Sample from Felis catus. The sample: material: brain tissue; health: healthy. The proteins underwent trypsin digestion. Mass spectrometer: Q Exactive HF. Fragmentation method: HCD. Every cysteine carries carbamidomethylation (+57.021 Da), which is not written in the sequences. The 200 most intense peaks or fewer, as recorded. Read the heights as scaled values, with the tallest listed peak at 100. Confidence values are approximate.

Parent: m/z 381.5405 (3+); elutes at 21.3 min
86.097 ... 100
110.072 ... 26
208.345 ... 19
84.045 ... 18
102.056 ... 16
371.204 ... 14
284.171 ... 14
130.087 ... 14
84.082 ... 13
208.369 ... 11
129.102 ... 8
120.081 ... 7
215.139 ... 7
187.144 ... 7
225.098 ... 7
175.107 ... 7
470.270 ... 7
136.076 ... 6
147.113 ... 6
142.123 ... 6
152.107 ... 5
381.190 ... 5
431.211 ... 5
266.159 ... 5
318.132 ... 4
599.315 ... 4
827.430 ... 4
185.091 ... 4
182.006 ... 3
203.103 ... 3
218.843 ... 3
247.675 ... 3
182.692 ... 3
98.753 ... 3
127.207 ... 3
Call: LTTDLEVSHK
Confidence: 99%
Modifications: none; Calculated monoisotopic mass: 1141.5979 Da; Error: +1.5 ppm; Bonds covered: 8 of 9; Species: Felis catus; Residues the ladder does not order: L1-T2
Identified fragments: E-H2O immonium (84.045), K-NH3 immonium (84.082), L/I immonium (86.097), E immonium (102.056), H immonium (110.072), y1-H2O (129.102), y1-NH3 (130.087), y1 (147.113), int. TT-CO (175.107), int. TT-H2O (185.091), a2 (187.144), int. TT (203.103), b2 (215.139), int. SH (225.098), y2-H2O (266.159), y2 (284.171), int. TTD (318.132), y3 (371.204), b4 (431.211), y4 (470.270), y5 (599.315), y7 (827.430)